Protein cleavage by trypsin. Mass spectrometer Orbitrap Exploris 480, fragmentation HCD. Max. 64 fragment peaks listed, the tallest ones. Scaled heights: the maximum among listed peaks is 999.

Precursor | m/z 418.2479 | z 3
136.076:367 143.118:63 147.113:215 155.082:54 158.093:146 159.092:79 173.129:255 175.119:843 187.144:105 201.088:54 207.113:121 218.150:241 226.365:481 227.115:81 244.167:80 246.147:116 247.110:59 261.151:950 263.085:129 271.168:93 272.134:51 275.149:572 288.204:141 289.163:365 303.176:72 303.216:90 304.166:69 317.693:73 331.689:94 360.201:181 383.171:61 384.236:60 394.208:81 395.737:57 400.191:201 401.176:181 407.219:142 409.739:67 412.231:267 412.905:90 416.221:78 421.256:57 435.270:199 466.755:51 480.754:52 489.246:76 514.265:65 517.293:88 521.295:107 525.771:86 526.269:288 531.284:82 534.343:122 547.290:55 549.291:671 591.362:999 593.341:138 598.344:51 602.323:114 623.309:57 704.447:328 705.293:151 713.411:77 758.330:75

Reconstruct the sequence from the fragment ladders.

From precursor m/z 418.2479 and charge 3+, the neutral mass comes to 1251.722 Da.

y ions in order from the C-terminus, measured from water plus a proton (19.018):
y1 175.119: +156.101 = R
y2 288.204: +113.085 = L/I
y3 435.270: +147.066 = F
y4 534.343: +99.073 = V
y5 591.362: +57.019 = G
y6 704.447: +113.085 = L/I
Last y ion to whole peptide (MH+): 548.28 = residues left unassigned

In the b series, reading runs from the N-terminus and begins at a proton (1.007):
b ion 412.231: +411.224 = residues left unassigned
b ion 549.291: +137.060 = H

Combined: (411.224 Da)HLGVFLR. These steps give only the mass of each gap. L is written for L/I.

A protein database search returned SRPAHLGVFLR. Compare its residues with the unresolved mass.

411.224: SRPA, 411.223 by calculation
Peptide mass: 1251.720 Da (calculated).

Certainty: 99%
Interpreted peaks: 158.093 = y(1)-NH3, 175.119 = y(1), 227.115 = b(2)-NH3, 275.149 = b(5) 2+, 288.204 = y(2), 304.166 = internal-GVF, 331.689 = b(6) 2+, 360.201 = b(7) 2+, 384.236 = a(4), 409.739 = b(8) 2+, 412.231 = b(4), 421.256 = y(7) 2+, 435.270 = y(3), 521.295 = a(5), 531.284 = b(5)-H2O, 534.343 = y(4), 549.291 = b(5), 591.362 = y(5), 704.447 = y(6)